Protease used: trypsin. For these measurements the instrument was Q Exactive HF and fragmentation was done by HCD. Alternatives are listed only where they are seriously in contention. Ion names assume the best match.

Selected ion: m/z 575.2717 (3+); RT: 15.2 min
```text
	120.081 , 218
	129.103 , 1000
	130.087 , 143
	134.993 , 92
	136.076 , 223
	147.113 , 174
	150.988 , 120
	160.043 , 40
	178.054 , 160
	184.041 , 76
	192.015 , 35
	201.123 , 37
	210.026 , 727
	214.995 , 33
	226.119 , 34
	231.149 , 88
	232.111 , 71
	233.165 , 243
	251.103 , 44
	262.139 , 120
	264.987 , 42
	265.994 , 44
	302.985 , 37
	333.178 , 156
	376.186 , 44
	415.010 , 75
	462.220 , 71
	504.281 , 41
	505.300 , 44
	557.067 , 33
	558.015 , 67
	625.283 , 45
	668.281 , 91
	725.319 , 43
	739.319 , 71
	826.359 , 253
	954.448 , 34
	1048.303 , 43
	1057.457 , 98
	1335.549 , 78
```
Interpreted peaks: 147.113 y1; 262.139 y2; 333.178 y3; 462.220 y4; 625.283 y5; 739.319 y6; 826.359 y7; 954.448 y8; 1057.457 y9; 1335.549 y11; 668.281 y11^2; 504.281 b4; 129.103 y1-H2O; 130.087 y1-NH3; 376.186 internal FID; 120.081 Imm-F; 136.076 Imm-Y
Rank 1: KFIDYCKSNYEADK - very high
Calculated mass: 1722.7923 Da; Mass error: +0.5 ppm; Bond coverage: 11 of 13; Precursor neutral mass: 1722.793 Da